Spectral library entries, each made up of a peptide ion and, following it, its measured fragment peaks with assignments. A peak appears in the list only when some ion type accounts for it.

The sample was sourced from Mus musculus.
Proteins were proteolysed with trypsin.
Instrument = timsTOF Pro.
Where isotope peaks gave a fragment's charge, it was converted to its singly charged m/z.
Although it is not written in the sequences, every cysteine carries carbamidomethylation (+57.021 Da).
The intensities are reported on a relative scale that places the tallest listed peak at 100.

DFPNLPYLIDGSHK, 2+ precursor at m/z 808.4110
pic 1029.535 intensité 100 "y9"
pic 1353.713 intensité 47 "y12"
pic 587.280 intensité 19 "b5"
pic 325.183 intensité 14 "internal-PNL"
pic 1142.616 intensité 11 "y10"
pic 474.195 intensité 10 "b4"
pic 656.335 intensité 10 "y6"
pic 932.482 intensité 10 "y8"
pic 1336.689 intensité 9 "y12-17"
pic 428.223 intensité 9 "y4"
pic 559.284 intensité 9 "a5"
pic 769.422 intensité 8 "y7"
pic 543.248 intensité 6 "y5"
pic 1011.528 intensité 6 "y9-18"
pic 1256.659 intensité 4 "y11"
pic 1500.780 intensité 4 "y13"
pic 570.254 intensité 3 "b5-17"
pic 212.101 intensité 3 "internal-PN"
pic 360.152 intensité 3 "b3"
pic 668.357 intensité 3 "y12-18^2"
pic 698.383 intensité 3 "internal-PNLPYL"
pic 602.313 intensité 2 "internal-PYLID"
pic 1483.760 intensité 2 "y13-17"
pic 374.207 intensité 2 "internal-LPY"
pic 585.304 intensité 2 "internal-PNLPY"
pic 638.322 intensité 1 "y6-18"
pic 456.184 intensité 1 "b4-18"
pic 960.482 intensité 1 "b8"
pic 284.171 intensité 1 "y2"
pic 446.201 intensité 1 "a4"
pic 569.271 intensité 1 "b5-18"
pic 410.210 intensité 1 "y4-18"
Match probability: 99%